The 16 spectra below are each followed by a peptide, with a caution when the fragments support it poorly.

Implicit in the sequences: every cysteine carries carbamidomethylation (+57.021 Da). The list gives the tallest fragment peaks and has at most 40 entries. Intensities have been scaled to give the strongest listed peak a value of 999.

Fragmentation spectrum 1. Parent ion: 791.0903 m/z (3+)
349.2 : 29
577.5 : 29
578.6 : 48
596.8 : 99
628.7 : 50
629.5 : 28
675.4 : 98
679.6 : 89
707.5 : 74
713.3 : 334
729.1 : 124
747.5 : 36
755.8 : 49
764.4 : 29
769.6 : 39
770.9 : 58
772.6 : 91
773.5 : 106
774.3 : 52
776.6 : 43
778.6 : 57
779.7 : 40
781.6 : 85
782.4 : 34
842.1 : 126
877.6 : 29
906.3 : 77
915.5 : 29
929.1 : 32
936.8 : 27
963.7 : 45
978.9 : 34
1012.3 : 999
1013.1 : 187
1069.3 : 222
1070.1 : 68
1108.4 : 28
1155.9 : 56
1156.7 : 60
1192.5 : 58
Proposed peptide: AYNPDGAILVTTPQAVSVGDVKR
Conf.: 90%
Elemental formula: C104H171N29O34 | Explained intensity: 59% | Precursor neutral mass: 2370.249 Da
Marked peaks: 349.2 b3; 578.6 y11²⁺; 675.4 y20³⁺; 679.6 y13²⁺; 713.3 y21³⁺; 729.1 y14²⁺; 842.1 y16²⁺; 877.6 y17²⁺; 906.3 y18²⁺; 915.5 b9; 963.7 y19²⁺; 1012.3 y20²⁺; 1069.3 y21²⁺

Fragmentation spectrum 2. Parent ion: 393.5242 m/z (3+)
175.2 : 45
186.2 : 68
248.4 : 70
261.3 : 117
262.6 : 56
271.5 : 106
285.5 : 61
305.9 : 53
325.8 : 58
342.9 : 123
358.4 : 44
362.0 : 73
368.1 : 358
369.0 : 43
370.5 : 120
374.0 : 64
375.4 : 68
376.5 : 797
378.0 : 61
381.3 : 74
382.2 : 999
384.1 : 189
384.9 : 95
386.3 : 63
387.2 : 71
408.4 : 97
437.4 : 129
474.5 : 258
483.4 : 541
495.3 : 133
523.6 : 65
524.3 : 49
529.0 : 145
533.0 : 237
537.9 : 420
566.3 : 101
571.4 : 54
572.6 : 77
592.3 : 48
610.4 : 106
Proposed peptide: NVHFADSFNK
Conf.: 99%
Elemental formula: C53H75N15O16 | Explained intensity: 29% | Precursor neutral mass: 1177.551 Da
Marked peaks: 186.2 a2; 261.3 y2; 285.5 b5²⁺; 305.9 y5²⁺; 342.9 b6²⁺; 386.3 b7²⁺; 408.4 y3; 474.5 y8-H2O²⁺; 483.4 y8²⁺; 495.3 y4; 533.0 y9²⁺; 610.4 y5

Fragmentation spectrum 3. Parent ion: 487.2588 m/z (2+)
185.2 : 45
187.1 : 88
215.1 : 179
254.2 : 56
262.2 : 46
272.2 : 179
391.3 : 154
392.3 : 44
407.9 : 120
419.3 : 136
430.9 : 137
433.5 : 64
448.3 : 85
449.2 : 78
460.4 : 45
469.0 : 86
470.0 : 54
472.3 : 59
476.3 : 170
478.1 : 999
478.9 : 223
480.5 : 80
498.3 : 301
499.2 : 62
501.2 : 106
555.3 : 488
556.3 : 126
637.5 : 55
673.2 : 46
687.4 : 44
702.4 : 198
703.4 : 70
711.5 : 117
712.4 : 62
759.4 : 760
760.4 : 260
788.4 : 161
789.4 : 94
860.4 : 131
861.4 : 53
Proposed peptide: ITGFGPEPR
Conf.: 99%
Elemental formula: C44H68N12O13 | Explained intensity: 70% | Precursor neutral mass: 972.503 Da
Marked peaks: 187.1 a2; 215.1 b2; 272.2 y2 or b3; 419.3 b4; 430.9 y8²⁺; 448.3 a5; 476.3 b5; 478.1 parent-H2O²⁺; 498.3 y4; 499.2 y4 isotope; 555.3 y5; 556.3 y5 isotope; 702.4 y6 or b7; 759.4 y7; 760.4 y7 isotope; 860.4 y8; 861.4 y8 isotope

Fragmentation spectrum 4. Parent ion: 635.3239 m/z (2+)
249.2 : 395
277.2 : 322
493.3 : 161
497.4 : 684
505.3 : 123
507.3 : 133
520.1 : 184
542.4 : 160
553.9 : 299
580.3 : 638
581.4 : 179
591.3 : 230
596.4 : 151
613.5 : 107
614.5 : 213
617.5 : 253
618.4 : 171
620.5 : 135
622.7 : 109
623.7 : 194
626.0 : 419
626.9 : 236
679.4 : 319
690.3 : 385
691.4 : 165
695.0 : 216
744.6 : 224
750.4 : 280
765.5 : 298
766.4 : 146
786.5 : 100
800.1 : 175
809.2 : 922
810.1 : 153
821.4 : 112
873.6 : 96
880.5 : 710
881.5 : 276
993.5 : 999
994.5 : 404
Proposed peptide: YLIDEETMKK
Conf.: 99%
Elemental formula: C56H92N12O19S | Explained intensity: 43% | Protein's organism: Magallana gigas | Precursor neutral mass: 1268.633 Da
Marked peaks: 249.2 a2; 277.2 b2; 497.4 y8²⁺; 505.3 b4; 507.3 y4; 626.0 parent-H2O²⁺; 765.5 y6; 766.4 y6 isotope; 880.5 y7; 881.5 y7 isotope; 993.5 y8; 994.5 y8 isotope

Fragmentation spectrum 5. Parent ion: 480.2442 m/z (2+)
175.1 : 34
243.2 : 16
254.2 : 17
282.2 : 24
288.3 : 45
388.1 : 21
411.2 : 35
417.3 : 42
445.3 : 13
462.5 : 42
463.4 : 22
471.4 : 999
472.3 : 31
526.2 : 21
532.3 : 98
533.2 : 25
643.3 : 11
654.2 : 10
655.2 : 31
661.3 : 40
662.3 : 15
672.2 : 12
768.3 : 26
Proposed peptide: QGLEDEIR
Conf.: 99%
Elemental formula: C39H66N12O16 | Explained intensity: 89% | Precursor neutral mass: 958.474 Da
Marked peaks: 175.1 y1; 282.2 b3-NH3; 288.3 y2; 411.2 b4-NH3; 417.3 y3; 471.4 parent-H2O²⁺; 526.2 b5-NH3; 532.3 y4; 533.2 y4 isotope; 643.3 y5-H2O; 655.2 b6-NH3; 661.3 y5; 662.3 y5 isotope; 768.3 b7-NH3

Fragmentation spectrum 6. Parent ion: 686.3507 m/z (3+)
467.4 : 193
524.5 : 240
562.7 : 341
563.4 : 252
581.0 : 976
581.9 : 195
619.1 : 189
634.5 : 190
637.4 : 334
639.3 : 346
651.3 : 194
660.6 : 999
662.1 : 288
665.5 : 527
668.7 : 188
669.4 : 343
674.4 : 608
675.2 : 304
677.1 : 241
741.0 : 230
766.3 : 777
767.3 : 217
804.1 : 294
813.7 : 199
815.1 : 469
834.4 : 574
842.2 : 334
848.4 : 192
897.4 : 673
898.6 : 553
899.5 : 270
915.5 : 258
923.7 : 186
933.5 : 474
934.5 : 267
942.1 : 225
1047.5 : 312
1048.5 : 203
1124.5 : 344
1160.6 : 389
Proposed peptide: LPPEVANLVNLMEM[+15.9949]DISR
Conf.: 90%
Elemental formula: C88H149N23O29S2 | Explained intensity: 52% | Protein's organism: Magallana gigas | Precursor neutral mass: 2056.030 Da
Marked peaks: 467.4 b9²⁺; 524.5 b10²⁺; 562.7 y9²⁺; 581.0 b11²⁺; 637.4 y5; 668.7 y11²⁺; 766.3 y6; 767.3 y6 isotope; 834.4 b8; 842.2 b15²⁺; 897.4 y7; 915.5 b9-H2O or y16-NH3²⁺; 923.7 y16²⁺; 933.5 b9; 934.5 b9 isotope; 942.1 b17²⁺; 1047.5 b10; 1048.5 b10 isotope; 1124.5 y9; 1160.6 b11

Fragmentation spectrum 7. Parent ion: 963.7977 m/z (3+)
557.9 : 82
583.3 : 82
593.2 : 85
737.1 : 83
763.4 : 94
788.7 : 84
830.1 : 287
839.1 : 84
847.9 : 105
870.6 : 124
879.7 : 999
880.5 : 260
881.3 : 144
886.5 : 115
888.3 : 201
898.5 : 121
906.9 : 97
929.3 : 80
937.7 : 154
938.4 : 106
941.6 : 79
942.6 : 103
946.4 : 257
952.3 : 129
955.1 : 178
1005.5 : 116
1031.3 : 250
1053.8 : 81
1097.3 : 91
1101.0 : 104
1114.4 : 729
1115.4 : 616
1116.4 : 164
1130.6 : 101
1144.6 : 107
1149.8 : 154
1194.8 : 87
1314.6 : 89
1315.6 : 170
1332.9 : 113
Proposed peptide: SSAEAFADTPISDAVITVPSYFTQSER
Conf.: 60%
Close rivals: something unlisted, 40%
Precursor neutral mass: 2888.371 Da
Marked peaks: 557.9 y9²⁺; 593.2 b6; 788.7 b16²⁺; 830.1 b17-H2O²⁺; 839.1 b17²⁺; 879.7 b18-H2O²⁺; 880.5 b9; 881.3 b9 isotope; 888.3 b18²⁺; 1005.5 y18²⁺; 1114.4 y9; 1115.4 y9 isotope; 1314.6 y11

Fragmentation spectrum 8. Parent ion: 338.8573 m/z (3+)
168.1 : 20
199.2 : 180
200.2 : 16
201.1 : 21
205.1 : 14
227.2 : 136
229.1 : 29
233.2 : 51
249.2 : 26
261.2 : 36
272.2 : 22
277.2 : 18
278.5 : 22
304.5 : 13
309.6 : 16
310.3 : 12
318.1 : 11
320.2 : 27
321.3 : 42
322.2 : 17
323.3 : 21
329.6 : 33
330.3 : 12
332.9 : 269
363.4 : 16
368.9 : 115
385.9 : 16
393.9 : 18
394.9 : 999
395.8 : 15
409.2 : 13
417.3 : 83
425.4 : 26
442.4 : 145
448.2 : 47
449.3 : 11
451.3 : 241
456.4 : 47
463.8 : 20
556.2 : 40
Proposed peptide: LASNGISQPK
Conf.: 60%
Close rivals: LLTMFHPR, 20%; something unlisted, 20%
Different peptides fit this precursor.
Precursor neutral mass: 1013.550 Da
Marked peaks for the first candidate: 227.2 y2-NH3; 272.2 b3; 332.9 parent-H2O³⁺; 442.4 y9-H2O²⁺ or y4-NH3; 451.3 y9²⁺; 556.2 b6

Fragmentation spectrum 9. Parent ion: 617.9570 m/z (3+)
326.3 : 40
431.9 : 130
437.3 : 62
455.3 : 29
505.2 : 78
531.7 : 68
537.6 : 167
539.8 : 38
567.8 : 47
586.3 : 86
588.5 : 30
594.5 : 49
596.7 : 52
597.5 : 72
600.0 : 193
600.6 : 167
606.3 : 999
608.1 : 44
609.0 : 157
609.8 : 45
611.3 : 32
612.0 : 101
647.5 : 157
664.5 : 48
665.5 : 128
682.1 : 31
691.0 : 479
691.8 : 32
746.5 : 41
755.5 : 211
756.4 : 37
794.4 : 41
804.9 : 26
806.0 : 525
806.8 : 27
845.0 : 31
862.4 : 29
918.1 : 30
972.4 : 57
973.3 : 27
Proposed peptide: QLTESTNTDNKDTQEK
Conf.: 99%
Elemental formula: C73H122N22O34 | Explained intensity: 44% | Precursor neutral mass: 1850.849 Da
Marked peaks: 326.3 b3-NH3; 431.9 y7²⁺ or y11³⁺; 505.2 y4; 537.6 y14³⁺; 539.8 y9²⁺; 612.0 parent-H2O³⁺; 647.5 y11²⁺; 665.5 b12-H2O²⁺; 691.0 y12²⁺; 755.5 y13²⁺; 806.0 y14²⁺

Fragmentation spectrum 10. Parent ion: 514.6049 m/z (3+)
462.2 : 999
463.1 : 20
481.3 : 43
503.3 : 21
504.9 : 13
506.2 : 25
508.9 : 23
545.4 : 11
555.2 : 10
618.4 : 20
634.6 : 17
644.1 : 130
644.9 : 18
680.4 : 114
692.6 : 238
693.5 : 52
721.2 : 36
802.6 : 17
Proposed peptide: TGPPCIALKDVDGAK
Conf.: 90%
Elemental formula: C66H112N18O22S | Explained intensity: 81% | Precursor neutral mass: 1540.793 Da
Marked peaks: 462.2 y13³⁺; 481.3 y14³⁺; 508.9 parent-H2O³⁺; 644.1 y12²⁺; 692.6 y13²⁺; 721.2 y14²⁺

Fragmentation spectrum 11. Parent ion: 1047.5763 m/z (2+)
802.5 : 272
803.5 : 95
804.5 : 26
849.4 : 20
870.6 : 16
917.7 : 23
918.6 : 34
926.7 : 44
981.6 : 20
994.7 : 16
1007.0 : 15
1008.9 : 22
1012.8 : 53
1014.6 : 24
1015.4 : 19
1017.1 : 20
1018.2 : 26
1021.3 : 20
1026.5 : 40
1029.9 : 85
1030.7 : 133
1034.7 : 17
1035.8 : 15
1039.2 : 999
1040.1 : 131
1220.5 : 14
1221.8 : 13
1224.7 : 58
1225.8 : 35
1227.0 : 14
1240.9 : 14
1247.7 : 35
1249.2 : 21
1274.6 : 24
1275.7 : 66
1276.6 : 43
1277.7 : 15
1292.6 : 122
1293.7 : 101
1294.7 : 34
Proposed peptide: QNPGIGFRPIPDVQSTLVR
Conf.: 90%
Elemental formula: C93H152N28O27 | Explained intensity: 31% | Precursor neutral mass: 2093.138 Da
Marked peaks: 802.5 y7; 803.5 y7 isotope; 1014.6 y9; 1015.4 y9 isotope; 1224.7 y11; 1225.8 y11 isotope; 1274.6 b12-H2O; 1275.7 b12-NH3; 1276.6 b12-NH3 isotope; 1292.6 b12; 1293.7 b12 isotope

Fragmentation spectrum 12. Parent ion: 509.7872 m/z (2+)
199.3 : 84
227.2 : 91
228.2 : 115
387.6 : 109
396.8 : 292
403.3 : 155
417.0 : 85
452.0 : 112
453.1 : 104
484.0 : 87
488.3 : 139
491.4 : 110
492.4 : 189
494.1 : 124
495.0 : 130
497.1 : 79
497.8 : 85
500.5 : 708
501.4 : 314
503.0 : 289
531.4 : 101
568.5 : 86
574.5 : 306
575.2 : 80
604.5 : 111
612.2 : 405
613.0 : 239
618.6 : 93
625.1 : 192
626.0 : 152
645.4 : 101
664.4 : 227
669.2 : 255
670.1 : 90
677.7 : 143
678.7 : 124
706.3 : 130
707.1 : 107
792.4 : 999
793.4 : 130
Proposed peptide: LLQNFIDR
Conf.: 95%
Elemental formula: C46H75N13O13 | Explained intensity: 36% | Precursor neutral mass: 1017.560 Da
Marked peaks: 199.3 a2; 227.2 b2; 396.8 y6²⁺; 403.3 y3; 500.5 parent-H2O²⁺; 664.4 y5; 792.4 y6; 793.4 y6 isotope

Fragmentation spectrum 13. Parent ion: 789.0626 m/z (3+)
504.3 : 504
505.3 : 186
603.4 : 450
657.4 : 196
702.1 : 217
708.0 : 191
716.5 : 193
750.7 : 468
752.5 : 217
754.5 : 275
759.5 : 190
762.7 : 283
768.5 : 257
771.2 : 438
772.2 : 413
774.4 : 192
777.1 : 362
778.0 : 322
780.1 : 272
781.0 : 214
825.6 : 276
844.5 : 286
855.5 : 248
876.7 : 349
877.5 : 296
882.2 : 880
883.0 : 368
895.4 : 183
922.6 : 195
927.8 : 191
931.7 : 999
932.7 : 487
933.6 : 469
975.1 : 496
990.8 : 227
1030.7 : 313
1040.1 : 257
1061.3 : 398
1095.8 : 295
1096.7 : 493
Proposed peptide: MLPTTIADNAGYDSAQLVSELR
Conf.: 90%
Elemental formula: C101H165N27O36S | Explained intensity: 41% | Precursor neutral mass: 2364.166 Da
Marked peaks: 504.3 y4; 505.3 y4 isotope; 603.4 y5; 657.4 b6; 716.5 y6; 752.5 b15-H2O²⁺; 825.6 b16²⁺ or b8-H2O; 844.5 y7; 882.2 b17²⁺; 922.6 b18-H2O²⁺; 931.7 b18²⁺; 975.1 b19²⁺; 1030.7 b20-H2O²⁺; 1061.3 y20²⁺

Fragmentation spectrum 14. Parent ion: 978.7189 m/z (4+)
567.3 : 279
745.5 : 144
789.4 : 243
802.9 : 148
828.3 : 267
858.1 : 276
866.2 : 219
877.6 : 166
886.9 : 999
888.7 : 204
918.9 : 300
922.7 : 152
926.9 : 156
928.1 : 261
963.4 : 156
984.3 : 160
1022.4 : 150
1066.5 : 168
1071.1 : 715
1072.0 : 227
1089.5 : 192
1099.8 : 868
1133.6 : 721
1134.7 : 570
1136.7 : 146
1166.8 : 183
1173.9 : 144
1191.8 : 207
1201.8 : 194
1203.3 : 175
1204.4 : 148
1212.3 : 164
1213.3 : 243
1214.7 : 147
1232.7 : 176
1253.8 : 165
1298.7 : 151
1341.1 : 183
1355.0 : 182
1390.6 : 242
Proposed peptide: TLAAISSSTDPSSYEGFGPYMPGYSLVPYNDLAALEK
Conf.: 60%
Close rivals: something unlisted, 40%
Precursor neutral mass: 3910.846 Da
Marked peaks: 567.3 y10²⁺; 877.6 b18-H2O²⁺; 886.9 b18²⁺; 1022.4 y18²⁺; 1071.1 y19²⁺; 1099.8 y20²⁺; 1133.6 y10; 1134.7 y10 isotope; 1201.8 y22²⁺; 1214.7 y11-H2O; 1232.7 y11; 1341.1 b26²⁺

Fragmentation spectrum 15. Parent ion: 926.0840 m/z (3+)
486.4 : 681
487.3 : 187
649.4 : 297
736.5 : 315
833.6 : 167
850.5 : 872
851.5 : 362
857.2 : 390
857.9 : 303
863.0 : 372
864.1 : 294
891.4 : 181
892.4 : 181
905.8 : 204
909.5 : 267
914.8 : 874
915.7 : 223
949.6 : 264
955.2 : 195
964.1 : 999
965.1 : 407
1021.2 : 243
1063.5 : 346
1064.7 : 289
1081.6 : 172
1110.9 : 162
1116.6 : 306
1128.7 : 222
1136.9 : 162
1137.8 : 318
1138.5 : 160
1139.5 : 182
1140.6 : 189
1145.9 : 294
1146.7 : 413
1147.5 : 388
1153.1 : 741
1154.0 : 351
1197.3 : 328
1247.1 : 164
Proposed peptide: VGQVDCQAHGDLCGSENVNSYPTIR
Conf.: 90%
Elemental formula: C113H178N36O42S2 | Explained intensity: 55% | Precursor neutral mass: 2775.230 Da
Marked peaks: 486.4 y4; 487.3 y4 isotope; 649.4 y5; 736.5 y6; 850.5 y7; 851.5 y7 isotope; 857.2 b16²⁺; 863.0 y15²⁺; 891.4 y16²⁺; 914.8 b17²⁺; 949.6 y8; 955.2 b18-H2O²⁺; 964.1 b18²⁺; 1021.2 b19²⁺; 1063.5 y9; 1139.5 y20²⁺ or a11; 1145.9 b21²⁺; 1197.3 y21²⁺

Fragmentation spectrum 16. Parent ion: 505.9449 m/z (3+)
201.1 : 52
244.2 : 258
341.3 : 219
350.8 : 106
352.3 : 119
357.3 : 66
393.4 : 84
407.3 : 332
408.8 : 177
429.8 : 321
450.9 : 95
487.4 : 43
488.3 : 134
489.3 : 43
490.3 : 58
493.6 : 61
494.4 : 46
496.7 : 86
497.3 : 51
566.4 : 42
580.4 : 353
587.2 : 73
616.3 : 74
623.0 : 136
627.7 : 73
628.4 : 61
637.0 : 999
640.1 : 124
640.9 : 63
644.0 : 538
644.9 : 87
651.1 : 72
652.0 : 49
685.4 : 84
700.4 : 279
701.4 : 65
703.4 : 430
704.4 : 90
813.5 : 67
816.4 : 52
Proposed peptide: ARTEELISQMLPK
Conf.: 99%
Elemental formula: C65H114N18O21S | Explained intensity: 63% | Precursor neutral mass: 1514.813 Da
Marked peaks: 244.2 y2; 350.8 b6²⁺; 352.3 y6²⁺; 357.3 y3; 407.3 b7²⁺; 408.8 y7²⁺; 450.9 b8²⁺; 488.3 y4; 489.3 y4 isotope; 580.4 b10²⁺; 587.2 b5; 616.3 y5; 637.0 b11²⁺; 685.4 b12²⁺ or y6-H2O; 700.4 b6; 701.4 b6 isotope; 703.4 y6; 704.4 y6 isotope; 813.5 b7; 816.4 y7

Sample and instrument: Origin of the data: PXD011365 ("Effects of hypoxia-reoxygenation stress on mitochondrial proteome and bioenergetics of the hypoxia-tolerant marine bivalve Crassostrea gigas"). Sample organism: Magallana gigas. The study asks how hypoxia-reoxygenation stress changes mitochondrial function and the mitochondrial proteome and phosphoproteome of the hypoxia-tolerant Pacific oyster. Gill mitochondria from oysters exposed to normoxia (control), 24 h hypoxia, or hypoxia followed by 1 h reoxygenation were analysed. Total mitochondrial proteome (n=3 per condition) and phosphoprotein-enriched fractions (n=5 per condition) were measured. Protease for the digest: trypsin. The fragment scans are low resolution (about ±0.5 m/z).